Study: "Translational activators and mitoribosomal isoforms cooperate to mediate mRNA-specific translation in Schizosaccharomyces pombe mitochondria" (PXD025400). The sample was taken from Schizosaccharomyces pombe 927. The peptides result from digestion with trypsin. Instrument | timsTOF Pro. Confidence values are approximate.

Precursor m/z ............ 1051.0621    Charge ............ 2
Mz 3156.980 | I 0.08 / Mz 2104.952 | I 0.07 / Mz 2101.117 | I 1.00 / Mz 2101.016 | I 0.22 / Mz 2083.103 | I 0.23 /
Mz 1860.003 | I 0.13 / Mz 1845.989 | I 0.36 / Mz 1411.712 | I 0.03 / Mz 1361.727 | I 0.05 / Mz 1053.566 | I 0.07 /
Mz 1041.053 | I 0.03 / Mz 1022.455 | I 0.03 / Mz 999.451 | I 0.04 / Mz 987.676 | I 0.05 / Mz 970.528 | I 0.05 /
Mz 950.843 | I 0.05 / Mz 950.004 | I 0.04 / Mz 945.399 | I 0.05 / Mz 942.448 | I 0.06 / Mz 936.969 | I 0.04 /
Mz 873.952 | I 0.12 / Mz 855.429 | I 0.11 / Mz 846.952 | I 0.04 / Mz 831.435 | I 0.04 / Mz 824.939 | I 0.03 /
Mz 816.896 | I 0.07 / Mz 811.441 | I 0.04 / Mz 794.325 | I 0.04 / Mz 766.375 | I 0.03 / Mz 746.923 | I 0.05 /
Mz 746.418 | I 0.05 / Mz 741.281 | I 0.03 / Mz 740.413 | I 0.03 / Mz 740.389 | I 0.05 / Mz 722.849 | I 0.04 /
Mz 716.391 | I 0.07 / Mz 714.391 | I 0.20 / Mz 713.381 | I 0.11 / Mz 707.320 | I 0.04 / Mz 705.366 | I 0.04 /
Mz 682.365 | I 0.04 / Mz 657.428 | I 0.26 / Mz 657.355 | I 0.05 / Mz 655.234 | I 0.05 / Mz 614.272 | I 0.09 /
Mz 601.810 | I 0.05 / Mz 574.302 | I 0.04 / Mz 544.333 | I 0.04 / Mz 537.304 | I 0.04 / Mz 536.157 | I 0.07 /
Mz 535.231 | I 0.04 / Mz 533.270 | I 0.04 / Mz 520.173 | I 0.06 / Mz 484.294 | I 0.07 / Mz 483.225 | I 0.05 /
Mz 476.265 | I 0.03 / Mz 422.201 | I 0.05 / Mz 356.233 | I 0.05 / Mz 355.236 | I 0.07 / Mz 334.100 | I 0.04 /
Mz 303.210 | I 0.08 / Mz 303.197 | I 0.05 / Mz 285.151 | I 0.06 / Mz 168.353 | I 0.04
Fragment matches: prec+ 2101.117; y6+ 657.428; y16+ 1860.003; y15++ 873.952; b7+ 855.429; b3+ 355.236; b8+ 942.448; b6+ 740.389; y3+ 303.197; y12+ 1361.727
Peptide candidates: {"QIIQQEDSM[Oxidation]LEIIQLVGK": 0.90}
PTMs: oxidation on M9
Error: -1.9 ppm
Explained intensity: 35%
Cleavages seen: 7 of 17
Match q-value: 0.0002
Organism: Schizosaccharomyces pombe
Neutral mass: 2100.110 Da